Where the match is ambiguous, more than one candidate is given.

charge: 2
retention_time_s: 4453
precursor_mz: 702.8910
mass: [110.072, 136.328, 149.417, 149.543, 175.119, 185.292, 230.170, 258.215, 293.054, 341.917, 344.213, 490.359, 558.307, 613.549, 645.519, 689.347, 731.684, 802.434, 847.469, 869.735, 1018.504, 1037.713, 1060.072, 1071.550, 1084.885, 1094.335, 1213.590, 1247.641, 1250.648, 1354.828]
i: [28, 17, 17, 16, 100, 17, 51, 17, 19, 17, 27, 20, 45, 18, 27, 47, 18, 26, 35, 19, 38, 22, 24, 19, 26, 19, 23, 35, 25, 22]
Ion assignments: 175.12 y1 +R; 847.47 y7; 344.21 b1 +[TMT6plex]-N; 558.31 b3 +VD; 689.35 b4 +M; 802.43 b5 +L; 1018.50 b7 +SE; 230.17 whole tag
ID: [TMT6plex]-NVDMLSELVR
Assignment confidence: almost certain, 99%
Molecular formula: C57[13C]4H106N15[15N]O19S | Calculated mass: 1403.7645 Da | Precursor mass error: +2.1 ppm | Explained intensity: 44% | Bond coverage: 6 of 9 | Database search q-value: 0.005 | Organism: Oryctolagus cuniculus

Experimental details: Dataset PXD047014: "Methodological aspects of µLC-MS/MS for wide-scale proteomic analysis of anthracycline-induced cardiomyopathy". Taxonomy: Oryctolagus cuniculus. The study tests whether microflow LC-MS/MS can replace nanoflow LC-MS/MS for deep TMT-based proteomics, applied to rabbit left ventricular myocardium from severe daunorubicin-induced cardiomyopathy. Three daunorubicin-treated and three saline control rabbits were TMT-labelled, pooled, and analysed after 1D or 2D (high-pH fractionation) separation. Conditions of this sample: strain: New Zealand White; material: left ventricular myocardium; tmt channels: daunorubicin-treated and saline control, 3 animals each. The proteins had been digested by trypsin. Instrument: Q Exactive; fragmentation: HCD.